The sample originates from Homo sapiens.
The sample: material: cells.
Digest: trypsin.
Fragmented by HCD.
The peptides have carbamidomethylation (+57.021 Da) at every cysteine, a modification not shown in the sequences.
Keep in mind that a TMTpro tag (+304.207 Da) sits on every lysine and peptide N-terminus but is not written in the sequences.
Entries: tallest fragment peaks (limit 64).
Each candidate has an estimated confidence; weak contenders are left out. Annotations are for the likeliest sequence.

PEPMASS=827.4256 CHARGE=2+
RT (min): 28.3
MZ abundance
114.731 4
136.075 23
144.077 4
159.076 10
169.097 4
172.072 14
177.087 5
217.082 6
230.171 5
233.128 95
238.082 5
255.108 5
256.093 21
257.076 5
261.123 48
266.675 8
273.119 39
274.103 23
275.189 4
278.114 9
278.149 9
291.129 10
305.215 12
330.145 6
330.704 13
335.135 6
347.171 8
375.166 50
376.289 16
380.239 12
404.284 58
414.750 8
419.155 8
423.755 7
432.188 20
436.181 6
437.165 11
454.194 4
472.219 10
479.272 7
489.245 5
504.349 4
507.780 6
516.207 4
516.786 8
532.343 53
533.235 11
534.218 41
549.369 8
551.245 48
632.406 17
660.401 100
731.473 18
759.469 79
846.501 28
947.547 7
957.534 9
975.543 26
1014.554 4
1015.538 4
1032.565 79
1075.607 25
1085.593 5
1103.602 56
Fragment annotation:
  136.075 Y immonium
  144.077 int NG-28
  159.076 y2-18
  169.097 int AP
  172.072 int NG
  177.087 y2
  217.082 int SE
  233.128 int PY-28
  261.123 int PY
  273.119 y3-18
  274.103 y3-17
  278.114 int YN
  291.129 y3
  305.215 tag ion
  335.135 int YNG
  375.166 int PYN
  376.289 a1
  404.284 b1
  432.188 int PYNG
  436.181 y4-18
  437.165 y4-17
  454.194 y4
  504.349 a2
  532.343 b2
  533.235 y5-18
  534.218 y5-17
  551.245 y5
  632.406 a3
  660.401 b3
  731.473 a4
  759.469 b4
  846.501 b5
  947.547 a6
  957.534 b6-18
  975.543 b6
  1014.554 b7-18
  1015.538 b7-17
  1032.565 b7
  1075.607 a8
  1085.593 b8-18
  1103.602 b8
Call: VQQVSEGAPYNGT
Probability correct: 99%
Modifications: only the fixed ones
Calculated monoisotopic mass: 1652.8331 Da
Precursor mass error: +2.2 ppm
Matched intensity: 86%
Precursor neutral mass: 1652.837 Da